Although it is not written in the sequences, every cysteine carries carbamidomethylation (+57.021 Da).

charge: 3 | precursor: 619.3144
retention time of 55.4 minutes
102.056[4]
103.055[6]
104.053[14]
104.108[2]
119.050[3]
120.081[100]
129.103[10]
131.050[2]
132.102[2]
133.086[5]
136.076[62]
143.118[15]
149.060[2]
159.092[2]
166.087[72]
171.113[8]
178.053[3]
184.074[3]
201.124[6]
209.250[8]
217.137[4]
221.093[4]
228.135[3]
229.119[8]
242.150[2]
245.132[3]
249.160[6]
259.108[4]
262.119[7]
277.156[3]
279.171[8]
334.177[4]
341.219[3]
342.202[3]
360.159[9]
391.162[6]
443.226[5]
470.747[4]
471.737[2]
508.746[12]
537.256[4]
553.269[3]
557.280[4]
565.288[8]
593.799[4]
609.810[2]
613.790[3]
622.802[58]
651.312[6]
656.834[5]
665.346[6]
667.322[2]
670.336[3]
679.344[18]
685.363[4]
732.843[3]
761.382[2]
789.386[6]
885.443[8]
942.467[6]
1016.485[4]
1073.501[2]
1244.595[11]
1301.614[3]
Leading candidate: KSRPTDAEMLDLYGLF
Match confidence: 0.99
Also possible: none close
PTMs: none
Formula: C83H130N20O26S
Theoretical neutral mass: 1854.9186 Da
Error: +1.5 ppm
Intensity explained: 76%
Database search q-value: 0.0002
Order not shown by the fragments: K1-D6, A7-E8, Y13-G14
Identified fragments:
ion	m/z
E immonium	102.06
M immonium	104.05
F immonium	120.08
Y immonium	136.08
int. GL-28	143.12
y1	166.09
int. GL	171.11
int. LD-28	201.12
int. ML-28	217.14
int. YG	221.09
int. LD	229.12
int. ML	245.13
b5-17(2+)	277.16
y2	279.17
b6-18(2+)	334.18
int. LDL	342.20
int. MLD	360.16
b8(2+)	443.23
b9(2+)	508.75
b10(2+)	565.29
b11(2+)	622.80
b12-18(2+)	670.34
b12(2+)	679.34
b6	685.36
b14(2+)	789.39
b8	885.44
b9	1016.49
b11	1244.60

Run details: Species: Macrostomum lignano. The protease here was Lys-N. How were the spectra acquired? On Q Exactive, using HCD.